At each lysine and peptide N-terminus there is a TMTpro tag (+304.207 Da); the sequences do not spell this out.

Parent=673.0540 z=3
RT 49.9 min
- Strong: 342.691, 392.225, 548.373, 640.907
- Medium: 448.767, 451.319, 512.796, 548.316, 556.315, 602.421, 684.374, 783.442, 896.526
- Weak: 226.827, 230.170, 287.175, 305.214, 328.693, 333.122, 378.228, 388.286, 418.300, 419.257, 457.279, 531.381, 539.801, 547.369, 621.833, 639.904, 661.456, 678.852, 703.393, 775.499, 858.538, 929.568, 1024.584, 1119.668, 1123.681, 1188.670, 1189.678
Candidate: NHQVLQAM[+15.9949]NLPK
Reliability: 99%
Theoretical neutral mass: 2016.1436 Da; Error: -1.7 ppm; Share of listed intensity explained: 74%; Cleavages seen: 11 of 11; From protein: Probable cytochrome C-type biogenesis protein (Bd1606, Q6MMM1); Organism: Bdellovibrio bacteriovorus; Order not fixed by the main ion series: none
Annotation: 451.319 y1; 548.373 y2; 661.456 y3; 775.499 y4; 419.257 b1; 556.315 b2; 684.374 b3; 342.691 b3++; 783.442 b4; 392.225 b4++; 896.526 b5; 448.767 b5++; 1024.584 b6; 512.796 b6++; 548.316 b7++; 621.833 b8++; 678.852 b9++; 858.538 y5-CH4SO; 929.568 y6-CH4SO; 539.801 b7-NH3++; 333.122 internal-AM[+15.9949]N; 305.214 tag ion

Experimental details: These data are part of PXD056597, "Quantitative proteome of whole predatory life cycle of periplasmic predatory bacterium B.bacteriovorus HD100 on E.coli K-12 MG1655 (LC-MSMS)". Source species: Bdellovibrio bacteriovorus HD100. Sample details: strain: HD100 and K-12 MG1655; material: cell pellet; genotype: wild type; medium: Ca/HEPES buffer. Proteins were proteolysed with trypsin. Source instrument: Orbitrap Fusion Lumos.